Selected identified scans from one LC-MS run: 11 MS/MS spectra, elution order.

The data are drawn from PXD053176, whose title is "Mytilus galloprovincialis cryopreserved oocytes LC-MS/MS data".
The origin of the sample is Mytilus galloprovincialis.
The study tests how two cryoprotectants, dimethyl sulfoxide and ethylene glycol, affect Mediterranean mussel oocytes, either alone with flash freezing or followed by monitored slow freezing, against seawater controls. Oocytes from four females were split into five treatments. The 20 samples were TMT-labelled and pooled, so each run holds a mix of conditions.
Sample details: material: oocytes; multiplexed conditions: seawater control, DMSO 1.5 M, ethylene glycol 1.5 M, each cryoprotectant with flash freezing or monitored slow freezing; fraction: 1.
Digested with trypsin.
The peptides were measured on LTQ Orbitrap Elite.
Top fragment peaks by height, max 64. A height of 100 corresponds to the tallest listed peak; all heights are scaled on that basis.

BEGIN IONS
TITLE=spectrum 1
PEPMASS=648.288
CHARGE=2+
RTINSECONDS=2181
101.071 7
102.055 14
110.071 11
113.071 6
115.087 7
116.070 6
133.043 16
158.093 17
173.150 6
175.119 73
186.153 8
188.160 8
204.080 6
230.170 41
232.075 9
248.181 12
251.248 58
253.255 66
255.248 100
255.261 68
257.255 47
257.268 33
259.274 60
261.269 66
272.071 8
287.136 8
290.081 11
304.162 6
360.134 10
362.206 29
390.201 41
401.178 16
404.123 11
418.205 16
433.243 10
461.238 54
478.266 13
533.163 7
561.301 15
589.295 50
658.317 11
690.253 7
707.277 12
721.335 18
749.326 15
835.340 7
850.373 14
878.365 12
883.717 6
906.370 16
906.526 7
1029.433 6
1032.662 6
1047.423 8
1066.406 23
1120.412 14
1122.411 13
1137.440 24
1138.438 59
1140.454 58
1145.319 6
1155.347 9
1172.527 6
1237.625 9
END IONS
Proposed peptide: (+229.16)-C(+57.02)AQC(+57.02)ENER (confidence 99%)
Theoretical neutral mass: 1294.5597 Da
Fragment annotation: 101.071 is immonium Q | 102.055 is immonium E | 133.043 is immonium C(cam) | 158.093 is y1-NH3 | 175.119 is y1 | 230.170 is tag ion | 287.136 is y2-NH3 | 304.162 is y2 | 360.134 is internal AQC(+57.02) | 362.206 is a1 | 390.201 is b1 | 401.178 is y3-NH3 | 404.123 is internal C(+57.02)EN | 418.205 is y3 | 433.243 is a2 | 461.238 is b2 | 533.163 is internal C(+57.02)ENE | 561.301 is a3 | 589.295 is b3 | 690.253 is y5-NH3 | 707.277 is y5 | 721.335 is a4 | 749.326 is b4 | 835.340 is y6 | 850.373 is a5 | 878.365 is b5 | 906.370 is y7

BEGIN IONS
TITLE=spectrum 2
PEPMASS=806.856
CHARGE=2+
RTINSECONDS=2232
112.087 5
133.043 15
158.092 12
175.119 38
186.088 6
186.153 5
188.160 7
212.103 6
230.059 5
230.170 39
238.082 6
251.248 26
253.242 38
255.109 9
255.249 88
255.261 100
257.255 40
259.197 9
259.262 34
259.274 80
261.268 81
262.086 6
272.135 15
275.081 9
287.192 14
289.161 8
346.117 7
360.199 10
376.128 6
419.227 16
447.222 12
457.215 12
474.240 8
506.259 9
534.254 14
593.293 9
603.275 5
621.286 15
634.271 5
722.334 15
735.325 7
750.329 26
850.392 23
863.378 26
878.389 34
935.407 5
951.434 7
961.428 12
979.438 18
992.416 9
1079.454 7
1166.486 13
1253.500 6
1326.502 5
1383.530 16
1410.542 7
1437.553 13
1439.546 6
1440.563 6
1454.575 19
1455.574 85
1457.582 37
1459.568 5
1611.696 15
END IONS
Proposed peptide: (+229.16)-GC(+57.02)SSEGATC(+57.02)NANR (confidence 99%)
Theoretical neutral mass: 1611.6932 Da
Fragment annotation: 112.087 is immonium R-NH3 | 133.043 is immonium C(cam) | 158.092 is y1-NH3 | 175.119 is y1 | 230.170 is tag ion | 259.197 is a1 | 272.135 is y2-NH3 | 287.192 is b1 | 289.161 is y2 | 346.117 is internal C(+57.02)NA | 360.199 is y3 | 376.128 is internal TC(+57.02)N | 419.227 is a2 | 447.222 is b2 | 457.215 is y4-NH3 | 474.240 is y4 | 506.259 is a3 | 534.254 is b3 | 593.293 is a4 | 603.275 is b4-H2O | 621.286 is b4 | 634.271 is y5 | 722.334 is a5 | 735.325 is y6 | 750.329 is b5 | 850.392 is a7 | 863.378 is y8 | 878.389 is b7 | 951.434 is a8 | 961.428 is b8-H2O | 979.438 is b8 | 992.416 is y9 | 1079.454 is y10 | 1166.486 is y11 | 1253.500 is b10

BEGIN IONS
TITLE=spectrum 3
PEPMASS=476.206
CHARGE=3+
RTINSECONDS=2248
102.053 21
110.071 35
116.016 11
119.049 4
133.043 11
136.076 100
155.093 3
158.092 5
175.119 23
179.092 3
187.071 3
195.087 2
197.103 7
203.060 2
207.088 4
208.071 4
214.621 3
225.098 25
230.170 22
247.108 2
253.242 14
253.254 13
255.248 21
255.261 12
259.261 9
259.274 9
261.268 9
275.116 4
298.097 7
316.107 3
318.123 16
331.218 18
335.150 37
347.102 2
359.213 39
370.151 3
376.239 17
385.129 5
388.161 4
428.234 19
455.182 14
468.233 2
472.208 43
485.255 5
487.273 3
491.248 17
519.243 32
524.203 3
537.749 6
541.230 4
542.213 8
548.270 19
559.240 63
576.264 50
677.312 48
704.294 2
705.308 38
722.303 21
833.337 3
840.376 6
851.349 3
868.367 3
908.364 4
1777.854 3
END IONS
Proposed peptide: (+229.16)-EC(+57.02)GEYSHC(+57.02)R (confidence 99%)
Theoretical neutral mass: 1425.5968 Da
Fragment annotation: 110.071 is immonium H | 133.043 is immonium C(cam) | 136.076 is immonium Y | 158.092 is y1-NH3 | 175.119 is y1 | 187.071 is internal GE | 197.103 is internal SH-CO | 207.088 is internal SH-H2O | 225.098 is internal SH | 230.170 is tag ion | 298.097 is internal HC(+57.02) | 318.123 is y2-NH3 | 331.218 is a1 | 335.150 is y2 | 347.102 is internal C(+57.02)GE | 359.213 is b1 | 370.151 is internal YSH-H2O | 385.129 is internal SHC(+57.02) | 388.161 is internal YSH | 455.182 is y3-NH3 | 472.208 is y3 | 491.248 is a2 | 519.243 is b2 | 541.230 is y4-H2O | 542.213 is y4-NH3 | 548.270 is a3 | 559.240 is y4 | 576.264 is b3 | 677.312 is a4 | 704.294 is y5-H2O | 705.308 is b4 | 722.303 is y5 | 833.337 is y6-H2O | 840.376 is a5 | 851.349 is y6 | 868.367 is b5 | 908.364 is y7

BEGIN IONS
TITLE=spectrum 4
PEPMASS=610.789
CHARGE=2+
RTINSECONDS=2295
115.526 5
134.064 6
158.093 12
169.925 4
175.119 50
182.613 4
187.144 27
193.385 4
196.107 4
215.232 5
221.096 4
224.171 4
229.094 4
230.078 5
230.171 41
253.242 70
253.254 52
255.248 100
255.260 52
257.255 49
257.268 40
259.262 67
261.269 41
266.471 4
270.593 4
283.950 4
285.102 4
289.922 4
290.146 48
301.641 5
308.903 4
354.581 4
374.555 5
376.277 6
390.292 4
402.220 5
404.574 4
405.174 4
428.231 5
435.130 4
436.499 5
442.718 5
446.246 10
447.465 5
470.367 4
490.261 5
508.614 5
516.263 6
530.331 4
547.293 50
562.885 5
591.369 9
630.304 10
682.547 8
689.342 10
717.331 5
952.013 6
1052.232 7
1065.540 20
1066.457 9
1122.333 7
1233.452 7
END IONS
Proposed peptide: (+229.16)-GDNNSVDDR (confidence 90%)
Theoretical neutral mass: 1219.5632 Da
Fragment annotation: 158.093 is y1-NH3 | 175.119 is y1 | 230.171 is tag ion | 290.146 is y2 | 402.220 is b2 | 405.174 is y3 | 516.263 is b3 | 630.304 is b4 | 689.342 is a5 | 717.331 is b5

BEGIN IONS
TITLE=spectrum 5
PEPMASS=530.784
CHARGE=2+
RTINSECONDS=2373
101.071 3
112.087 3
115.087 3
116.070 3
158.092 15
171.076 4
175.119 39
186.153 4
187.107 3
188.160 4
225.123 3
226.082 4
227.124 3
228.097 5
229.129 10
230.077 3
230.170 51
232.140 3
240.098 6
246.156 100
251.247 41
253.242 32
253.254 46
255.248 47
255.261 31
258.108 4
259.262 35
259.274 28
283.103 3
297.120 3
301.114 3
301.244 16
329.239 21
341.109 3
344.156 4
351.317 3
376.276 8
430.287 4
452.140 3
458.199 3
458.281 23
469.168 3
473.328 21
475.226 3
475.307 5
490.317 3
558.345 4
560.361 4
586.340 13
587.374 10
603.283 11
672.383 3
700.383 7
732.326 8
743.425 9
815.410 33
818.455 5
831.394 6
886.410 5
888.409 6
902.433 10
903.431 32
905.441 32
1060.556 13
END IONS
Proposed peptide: (+229.16)-VEQNDAR (confidence 99%)
Theoretical neutral mass: 1059.5512 Da
Fragment annotation: 101.071 is immonium Q | 112.087 is immonium R-NH3 | 158.092 is y1-NH3 | 175.119 is y1 | 229.129 is y2-NH3 | 230.170 is tag ion | 246.156 is y2 | 301.114 is internal NDA | 301.244 is a1 | 329.239 is b1 | 344.156 is y3-NH3 | 430.287 is a2 | 458.199 is y4-NH3 | 458.281 is b2 | 475.226 is y4 | 558.345 is a3 | 586.340 is b3 | 603.283 is y5 | 700.383 is b4 | 732.326 is y6 | 815.410 is b5 | 1060.556 is precursor

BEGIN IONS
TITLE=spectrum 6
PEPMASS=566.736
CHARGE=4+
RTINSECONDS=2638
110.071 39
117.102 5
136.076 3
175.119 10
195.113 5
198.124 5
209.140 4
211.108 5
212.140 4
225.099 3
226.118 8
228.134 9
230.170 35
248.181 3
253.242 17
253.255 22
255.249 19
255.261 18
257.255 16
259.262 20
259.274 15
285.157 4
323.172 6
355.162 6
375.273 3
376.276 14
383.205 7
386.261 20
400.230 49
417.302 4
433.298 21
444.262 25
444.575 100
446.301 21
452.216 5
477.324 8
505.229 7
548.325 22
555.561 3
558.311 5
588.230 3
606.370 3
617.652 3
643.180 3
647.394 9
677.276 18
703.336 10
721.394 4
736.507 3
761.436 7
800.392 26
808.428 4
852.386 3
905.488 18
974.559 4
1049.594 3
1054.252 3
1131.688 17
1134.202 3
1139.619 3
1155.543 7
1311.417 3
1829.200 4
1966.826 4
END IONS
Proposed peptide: (+229.16)-C(+57.02)DGDHDC(+57.02)DDHSDETK(+229.16) (confidence 90%)
Theoretical neutral mass: 2262.9159 Da
Fragment annotation: 110.071 is immonium H | 230.170 is tag ion | 376.276 is y1 | 477.324 is y2 | 505.229 is b2 | 606.370 is y3 | 677.276 is b4 | 721.394 is y4 | 808.428 is y5

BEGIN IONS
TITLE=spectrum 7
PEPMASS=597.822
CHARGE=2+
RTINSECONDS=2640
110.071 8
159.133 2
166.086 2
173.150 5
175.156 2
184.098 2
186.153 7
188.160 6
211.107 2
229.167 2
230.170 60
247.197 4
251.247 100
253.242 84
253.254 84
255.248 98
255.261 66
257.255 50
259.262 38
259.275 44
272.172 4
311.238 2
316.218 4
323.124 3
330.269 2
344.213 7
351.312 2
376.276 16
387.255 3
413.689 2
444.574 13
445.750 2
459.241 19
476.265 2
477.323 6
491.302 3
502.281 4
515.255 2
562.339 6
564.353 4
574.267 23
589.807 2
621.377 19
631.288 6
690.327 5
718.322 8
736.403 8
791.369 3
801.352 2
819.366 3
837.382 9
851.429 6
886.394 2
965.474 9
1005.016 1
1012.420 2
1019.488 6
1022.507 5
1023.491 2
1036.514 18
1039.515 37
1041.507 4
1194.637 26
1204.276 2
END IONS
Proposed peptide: (+229.16)-NDDGSTK(+229.16) (confidence 90%)
Theoretical neutral mass: 1193.6294 Da
Fragment annotation: 230.170 is tag ion | 316.218 is a1 | 344.213 is b1 | 376.276 is y1 | 459.241 is b2 | 477.323 is y2 | 564.353 is y3 | 574.267 is b3 | 621.377 is y4 | 631.288 is b4 | 690.327 is a5 | 718.322 is b5 | 736.403 is y5 | 791.369 is a6 | 801.352 is b6-H2O | 819.366 is b6 | 851.429 is y6 | 1194.637 is precursor

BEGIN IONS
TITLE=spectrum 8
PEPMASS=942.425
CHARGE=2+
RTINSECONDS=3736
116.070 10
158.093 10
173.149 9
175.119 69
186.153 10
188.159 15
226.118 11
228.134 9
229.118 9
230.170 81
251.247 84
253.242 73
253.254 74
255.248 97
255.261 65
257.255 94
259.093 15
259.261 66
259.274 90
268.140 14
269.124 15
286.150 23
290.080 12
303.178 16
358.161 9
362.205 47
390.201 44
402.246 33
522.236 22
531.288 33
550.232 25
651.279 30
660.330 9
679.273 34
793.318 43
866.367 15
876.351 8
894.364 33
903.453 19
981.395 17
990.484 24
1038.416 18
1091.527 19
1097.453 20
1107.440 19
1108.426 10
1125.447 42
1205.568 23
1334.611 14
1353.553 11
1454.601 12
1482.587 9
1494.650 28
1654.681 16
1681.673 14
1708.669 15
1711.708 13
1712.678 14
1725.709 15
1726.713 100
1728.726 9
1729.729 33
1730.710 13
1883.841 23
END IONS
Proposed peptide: (+229.16)-C(+57.02)C(+57.02)ENTSGSVEEVQR (confidence 99%)
Theoretical neutral mass: 1882.8352 Da
Fragment annotation: 158.093 is y1-NH3 | 175.119 is y1 | 230.170 is tag ion | 286.150 is y2-NH3 | 303.178 is y2 | 358.161 is internal VEE | 362.205 is a1 | 390.201 is b1 | 402.246 is y3 | 522.236 is a2 | 531.288 is y4 | 550.232 is b2 | 651.279 is a3 | 660.330 is y5 | 679.273 is b3 | 793.318 is b4 | 866.367 is a5 | 876.351 is b5-H2O | 894.364 is b5 | 903.453 is y8 | 981.395 is b6 | 990.484 is y9 | 1038.416 is b7 | 1091.527 is y10 | 1097.453 is a8 | 1107.440 is b8-H2O | 1108.426 is b8-NH3 | 1125.447 is b8 | 1205.568 is y11 | 1334.611 is y12 | 1353.553 is b10 | 1494.650 is y13 | 1883.841 is precursor

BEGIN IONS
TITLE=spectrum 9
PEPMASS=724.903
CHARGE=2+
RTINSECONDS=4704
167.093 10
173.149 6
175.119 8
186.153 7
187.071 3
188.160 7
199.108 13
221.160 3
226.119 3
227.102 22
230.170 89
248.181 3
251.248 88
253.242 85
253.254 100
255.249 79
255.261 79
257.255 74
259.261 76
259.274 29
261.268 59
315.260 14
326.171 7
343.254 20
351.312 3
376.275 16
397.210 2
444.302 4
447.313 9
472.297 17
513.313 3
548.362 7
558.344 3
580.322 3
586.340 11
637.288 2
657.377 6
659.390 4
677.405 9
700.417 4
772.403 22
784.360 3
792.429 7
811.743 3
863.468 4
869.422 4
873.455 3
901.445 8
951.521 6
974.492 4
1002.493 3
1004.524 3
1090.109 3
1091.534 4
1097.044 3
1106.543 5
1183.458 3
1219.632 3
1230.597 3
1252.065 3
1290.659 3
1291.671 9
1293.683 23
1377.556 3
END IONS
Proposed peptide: (+229.16)-LENADETAK(+229.16) (confidence 99%)
Theoretical neutral mass: 1447.7924 Da
Fragment annotation: 230.170 is tag ion | 315.260 is a1 | 343.254 is b1 | 376.275 is y1 | 444.302 is a2 | 447.313 is y2 | 472.297 is b2 | 548.362 is y3 | 558.344 is a3 | 586.340 is b3 | 657.377 is b4 | 659.390 is y4-H2O | 677.405 is y4 | 772.403 is b5 | 792.429 is y5 | 863.468 is y6 | 873.455 is a6 | 901.445 is b6 | 974.492 is a7 | 1002.493 is b7 | 1106.543 is y8

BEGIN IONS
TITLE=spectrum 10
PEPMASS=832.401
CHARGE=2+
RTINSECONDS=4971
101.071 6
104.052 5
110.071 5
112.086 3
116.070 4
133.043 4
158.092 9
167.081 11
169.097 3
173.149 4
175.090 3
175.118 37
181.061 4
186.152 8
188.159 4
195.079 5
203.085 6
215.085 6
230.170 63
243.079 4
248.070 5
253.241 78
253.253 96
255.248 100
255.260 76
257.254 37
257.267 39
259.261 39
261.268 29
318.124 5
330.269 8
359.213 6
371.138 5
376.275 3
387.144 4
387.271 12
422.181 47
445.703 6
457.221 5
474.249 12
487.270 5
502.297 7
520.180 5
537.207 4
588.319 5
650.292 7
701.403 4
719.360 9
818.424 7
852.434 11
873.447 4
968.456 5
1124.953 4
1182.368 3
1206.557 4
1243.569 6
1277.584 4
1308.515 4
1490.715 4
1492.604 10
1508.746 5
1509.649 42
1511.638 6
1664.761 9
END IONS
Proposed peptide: (+229.16)-EQTMVENEPAMR (confidence 90%)
Theoretical neutral mass: 1662.7908 Da
Fragment annotation: 101.071 is immonium Q | 104.052 is immonium M | 112.086 is immonium R-NH3 | 158.092 is y1-NH3 | 175.118 is y1 | 230.170 is tag ion | 359.213 is b1 | 457.221 is y4-NH3 | 474.249 is y4 | 487.270 is b2 | 588.319 is b3 | 719.360 is b4 | 818.424 is b5

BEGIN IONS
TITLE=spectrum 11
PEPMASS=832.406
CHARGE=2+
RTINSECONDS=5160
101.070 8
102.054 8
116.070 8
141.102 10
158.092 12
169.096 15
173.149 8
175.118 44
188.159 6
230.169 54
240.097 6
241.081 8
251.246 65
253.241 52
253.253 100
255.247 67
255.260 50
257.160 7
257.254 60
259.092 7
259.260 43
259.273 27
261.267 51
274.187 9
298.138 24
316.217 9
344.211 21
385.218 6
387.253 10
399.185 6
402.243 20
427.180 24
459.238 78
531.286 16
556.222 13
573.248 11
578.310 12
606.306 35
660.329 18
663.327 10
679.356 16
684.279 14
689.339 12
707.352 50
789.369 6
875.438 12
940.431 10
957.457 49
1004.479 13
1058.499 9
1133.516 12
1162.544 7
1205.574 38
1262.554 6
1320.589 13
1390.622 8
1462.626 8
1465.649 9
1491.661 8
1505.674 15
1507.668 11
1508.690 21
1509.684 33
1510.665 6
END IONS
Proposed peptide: (+229.16)-NDFTPAEEEQVR (confidence 99%)
Theoretical neutral mass: 1662.8052 Da
Fragment annotation: 101.070 is immonium Q | 102.054 is immonium E | 158.092 is y1-NH3 | 175.118 is y1 | 230.169 is tag ion | 257.160 is y2-NH3 | 274.187 is y2 | 298.138 is internal PAE | 316.217 is a1 | 344.211 is b1 | 385.218 is y3-NH3 | 399.185 is internal TPAE | 402.243 is y3 | 427.180 is internal PAEE | 459.238 is b2 | 531.286 is y4 | 556.222 is internal PAEEE | 578.310 is a3 | 606.306 is b3 | 660.329 is y5 | 679.356 is a4 | 684.279 is internal PAEEEQ | 689.339 is b4-H2O | 707.352 is b4 | 789.369 is y6 | 875.438 is b6 | 940.431 is y8-NH3 | 957.457 is y8 | 1004.479 is b7 | 1058.499 is y9 | 1133.516 is b8 | 1205.574 is y10 | 1262.554 is b9 | 1320.589 is y11 | 1390.622 is b10